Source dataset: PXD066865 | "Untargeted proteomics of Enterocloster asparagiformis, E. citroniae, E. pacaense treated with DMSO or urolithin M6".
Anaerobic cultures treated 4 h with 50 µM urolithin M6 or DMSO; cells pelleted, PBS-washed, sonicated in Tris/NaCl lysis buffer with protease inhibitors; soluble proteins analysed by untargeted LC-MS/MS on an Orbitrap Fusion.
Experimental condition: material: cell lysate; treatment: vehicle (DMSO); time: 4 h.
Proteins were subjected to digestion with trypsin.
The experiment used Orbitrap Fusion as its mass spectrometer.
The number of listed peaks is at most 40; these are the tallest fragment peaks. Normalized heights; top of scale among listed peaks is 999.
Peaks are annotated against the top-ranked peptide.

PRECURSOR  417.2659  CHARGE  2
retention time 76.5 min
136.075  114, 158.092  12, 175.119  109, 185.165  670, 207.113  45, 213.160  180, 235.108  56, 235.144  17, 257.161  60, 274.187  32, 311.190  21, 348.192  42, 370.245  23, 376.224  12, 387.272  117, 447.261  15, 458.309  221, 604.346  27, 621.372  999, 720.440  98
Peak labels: 175.119 y1, 274.187 y2, 387.272 y3, 458.309 y4, 621.372 y5, 311.190 y5^2+, 720.440 y6, 213.160 b2, 376.224 b3, 447.261 b4, 158.092 y1-17, 257.161 y2-17, 370.245 y3-17, 604.346 y5-17, 185.165 a2, 207.113 internal YA-28, 235.108 internal YA, 348.192 internal YAI, 136.075 Y immonium
Proposed peptides: {"LVYAIVR": "very high"}
Calculated monoisotopic mass: 832.5171 Da | Precursor error: +0.2 ppm | Matched intensity: 99% | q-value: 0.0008 | Residues the ladder does not order: none